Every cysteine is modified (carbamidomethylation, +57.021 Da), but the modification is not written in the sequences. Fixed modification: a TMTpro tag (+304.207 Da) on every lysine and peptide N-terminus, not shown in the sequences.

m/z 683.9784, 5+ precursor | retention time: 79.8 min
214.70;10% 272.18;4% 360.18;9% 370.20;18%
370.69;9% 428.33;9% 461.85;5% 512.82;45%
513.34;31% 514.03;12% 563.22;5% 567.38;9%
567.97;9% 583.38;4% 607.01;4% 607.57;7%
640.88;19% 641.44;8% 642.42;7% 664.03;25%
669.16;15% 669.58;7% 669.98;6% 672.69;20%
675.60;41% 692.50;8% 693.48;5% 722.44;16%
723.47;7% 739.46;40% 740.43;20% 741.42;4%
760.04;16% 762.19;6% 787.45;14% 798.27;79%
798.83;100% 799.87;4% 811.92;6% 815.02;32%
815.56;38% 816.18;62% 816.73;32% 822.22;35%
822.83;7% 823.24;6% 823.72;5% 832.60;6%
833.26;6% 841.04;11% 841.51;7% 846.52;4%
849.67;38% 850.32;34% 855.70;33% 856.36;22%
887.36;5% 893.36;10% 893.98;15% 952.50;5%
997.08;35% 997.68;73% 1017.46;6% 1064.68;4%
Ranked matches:
1. FTLVRPDRPTTTETIPFDATLPVDRPR 99%
Modified residues: only the fixed ones
Molecular formula: C147[13C]7H248N40[15N]2O45
Explained intensity: 35%
Source protein: TolB protein (KY5_0227c, A0A291Q171)
Organism: Streptomyces formicae
Neutral mass: 3414.856 Da
Ion assignments: 214.70 [y3++], 272.18 [y2+], 370.20 [y6++], 428.33 [y3+], 512.82 [y9++], 567.38 [b7++], 640.88 [b14+++], 692.50 [y12++], 722.44 [y6-NH3+], 723.47 [y6-NH3+ 13C], 739.46 [y6+], 740.43 [y6+ 13C], 760.04 [b17+++], 798.27 [b18+++], 822.22 [b19+++], 832.60 [y22+++], 855.70 [b20+++], 893.36 [b21+++], 997.08 [b24+++]

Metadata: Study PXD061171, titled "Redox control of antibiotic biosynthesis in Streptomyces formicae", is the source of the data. Sample organism: Streptomyces formicae. Conditions of this sample: material: whole-cell biomass; medium: SFM agar; time: 5 days growth. The digestion used trypsin. Instrument: Orbitrap Eclipse (fragmentation by CID). MS2 resolution: low (0.5 m/z tolerance).